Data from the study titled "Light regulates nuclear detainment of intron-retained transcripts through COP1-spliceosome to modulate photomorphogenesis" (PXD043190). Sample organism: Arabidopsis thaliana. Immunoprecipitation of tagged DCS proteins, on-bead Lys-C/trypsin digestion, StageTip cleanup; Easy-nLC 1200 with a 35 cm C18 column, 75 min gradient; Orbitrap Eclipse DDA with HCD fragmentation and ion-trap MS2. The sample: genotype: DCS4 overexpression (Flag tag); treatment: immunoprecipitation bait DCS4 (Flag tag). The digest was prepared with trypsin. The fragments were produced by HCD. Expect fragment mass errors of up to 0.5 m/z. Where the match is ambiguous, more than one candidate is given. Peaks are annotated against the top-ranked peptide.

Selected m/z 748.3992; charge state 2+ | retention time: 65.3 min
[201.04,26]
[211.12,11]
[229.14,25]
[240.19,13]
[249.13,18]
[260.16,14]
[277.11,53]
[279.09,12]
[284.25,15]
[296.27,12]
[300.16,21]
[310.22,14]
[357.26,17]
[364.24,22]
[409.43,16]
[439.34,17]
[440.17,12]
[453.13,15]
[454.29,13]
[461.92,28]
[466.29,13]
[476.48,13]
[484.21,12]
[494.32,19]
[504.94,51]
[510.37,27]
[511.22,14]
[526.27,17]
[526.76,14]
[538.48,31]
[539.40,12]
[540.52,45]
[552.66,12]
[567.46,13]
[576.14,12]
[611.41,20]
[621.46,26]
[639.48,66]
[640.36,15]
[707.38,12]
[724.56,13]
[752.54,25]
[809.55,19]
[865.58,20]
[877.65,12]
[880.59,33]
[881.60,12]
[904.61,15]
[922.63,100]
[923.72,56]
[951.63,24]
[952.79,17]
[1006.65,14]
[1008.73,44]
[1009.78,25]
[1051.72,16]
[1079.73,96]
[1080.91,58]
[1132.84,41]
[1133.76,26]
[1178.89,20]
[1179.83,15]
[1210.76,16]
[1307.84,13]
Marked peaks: b5 (526.27), b6 +L (639.48), b7 +L (752.54), b8 +G (809.55), b9 +A (880.59), b10 +A (951.63), b10++ (476.48), b11 +G (1008.73), b11++ (504.94), b12 +A (1079.73), b12++ (540.52), b13 +V (1178.89), b14 +E (1307.84), b6-H2O (621.46), a6 (611.41), a7 (724.56), a12 (1051.72), b6 isotope (640.36), b9 isotope (881.60), b10 isotope (952.79), b11 isotope (1009.78), b12 isotope (1080.91), b13 isotope (1179.83)
Peptide: SMIGHLLGAAGAVEAV
Estimated confidence: high
Elemental formula: C65H110N18O20S | Intensity explained: 44% | Bonds covered: 10 of 15 | Neutral mass: 1494.784 Da | Cleavage: one end was not made by the enzyme | Residues the ladder does not order: S1-H5, A15-V16